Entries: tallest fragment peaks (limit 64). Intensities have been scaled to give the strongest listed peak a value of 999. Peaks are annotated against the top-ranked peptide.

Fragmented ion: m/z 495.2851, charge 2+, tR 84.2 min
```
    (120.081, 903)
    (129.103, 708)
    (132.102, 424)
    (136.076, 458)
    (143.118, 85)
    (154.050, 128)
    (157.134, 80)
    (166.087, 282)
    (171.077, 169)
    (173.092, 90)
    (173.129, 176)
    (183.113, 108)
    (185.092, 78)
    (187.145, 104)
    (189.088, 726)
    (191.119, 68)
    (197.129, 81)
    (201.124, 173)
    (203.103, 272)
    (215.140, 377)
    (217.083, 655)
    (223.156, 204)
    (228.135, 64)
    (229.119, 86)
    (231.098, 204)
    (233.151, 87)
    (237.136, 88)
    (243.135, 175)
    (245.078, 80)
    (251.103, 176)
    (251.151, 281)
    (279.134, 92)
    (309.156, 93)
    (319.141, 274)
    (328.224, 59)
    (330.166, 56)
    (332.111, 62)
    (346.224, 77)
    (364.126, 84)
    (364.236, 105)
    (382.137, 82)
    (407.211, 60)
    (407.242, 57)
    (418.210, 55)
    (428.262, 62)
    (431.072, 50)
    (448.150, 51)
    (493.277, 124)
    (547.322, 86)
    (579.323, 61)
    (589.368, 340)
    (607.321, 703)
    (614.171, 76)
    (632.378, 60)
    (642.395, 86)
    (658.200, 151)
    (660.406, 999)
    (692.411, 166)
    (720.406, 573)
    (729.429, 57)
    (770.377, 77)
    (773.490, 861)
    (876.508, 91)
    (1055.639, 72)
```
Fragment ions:
132.102 y1
233.151 y2
589.368 y5
660.406 y6
773.490 y7
217.083 b2
330.166 b3
215.140 y2-H2O
328.224 y3-H2O
642.395 y6-H2O
189.088 a2
428.262 internal LASR
Candidates:
1. SELASRLTL - 0.99
Modifications: none | Theoretical neutral mass: 988.5553 Da | Cleavages seen: 5 of 8 | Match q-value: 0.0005 | Residues the ladder does not order: S1-E2, S5-L7

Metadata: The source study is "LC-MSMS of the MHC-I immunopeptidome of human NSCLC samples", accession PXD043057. The specimen is from Homo sapiens. Recorded for this sample: material: lung tumor tissue; clinical group: non-small cell lung carcinoma; extract: MHC class I immunoprecipitation (W6/32), eluted peptides. The peptides were measured without protease digestion. The mass spectrometer was orbitrap.